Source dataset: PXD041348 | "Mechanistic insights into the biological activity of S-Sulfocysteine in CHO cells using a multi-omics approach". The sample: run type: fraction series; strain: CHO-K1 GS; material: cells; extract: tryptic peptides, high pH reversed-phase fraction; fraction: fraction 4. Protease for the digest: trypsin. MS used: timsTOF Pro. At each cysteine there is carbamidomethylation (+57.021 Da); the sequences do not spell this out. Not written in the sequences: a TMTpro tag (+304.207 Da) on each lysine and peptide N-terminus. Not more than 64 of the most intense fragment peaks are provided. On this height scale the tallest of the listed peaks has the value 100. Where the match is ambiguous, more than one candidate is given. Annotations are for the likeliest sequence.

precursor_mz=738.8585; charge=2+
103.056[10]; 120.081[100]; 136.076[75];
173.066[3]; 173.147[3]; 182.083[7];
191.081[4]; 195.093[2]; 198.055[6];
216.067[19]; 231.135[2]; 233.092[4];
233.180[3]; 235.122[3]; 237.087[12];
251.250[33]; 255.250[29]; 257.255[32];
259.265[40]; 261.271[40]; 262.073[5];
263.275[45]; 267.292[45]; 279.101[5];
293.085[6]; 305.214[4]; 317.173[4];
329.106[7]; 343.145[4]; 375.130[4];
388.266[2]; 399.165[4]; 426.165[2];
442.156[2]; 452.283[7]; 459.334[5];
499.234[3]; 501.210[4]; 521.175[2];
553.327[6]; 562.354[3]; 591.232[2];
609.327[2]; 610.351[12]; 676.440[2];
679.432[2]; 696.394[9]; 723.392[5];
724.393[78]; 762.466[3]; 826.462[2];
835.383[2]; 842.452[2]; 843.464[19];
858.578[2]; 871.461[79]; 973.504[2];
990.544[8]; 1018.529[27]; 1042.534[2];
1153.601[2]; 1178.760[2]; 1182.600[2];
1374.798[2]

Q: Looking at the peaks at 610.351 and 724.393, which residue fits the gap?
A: The distance between the peaks is 114.042, which fits the residue mass of asparagine (N), 114.043.

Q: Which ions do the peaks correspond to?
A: y1 +Y (182.083); b1 +F (452.283); b2 +T (553.327); b3 +G (610.351); b4 +N (724.393); b5 +F (871.461); b6 +F (1018.529); y3-17 (442.156); a4 (696.394); a5 (843.464); immonium F (120.081); immonium Y (136.076); tag ion (305.214)

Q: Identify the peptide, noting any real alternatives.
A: FTGNFFYNY (0.99)

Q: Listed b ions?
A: b1, b2, b3, b4, b5 and b6.

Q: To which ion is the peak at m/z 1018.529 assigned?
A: The identity of the m/z 1018.529 peak is b6: the first 6 residues (FTGNFF), charge 1+.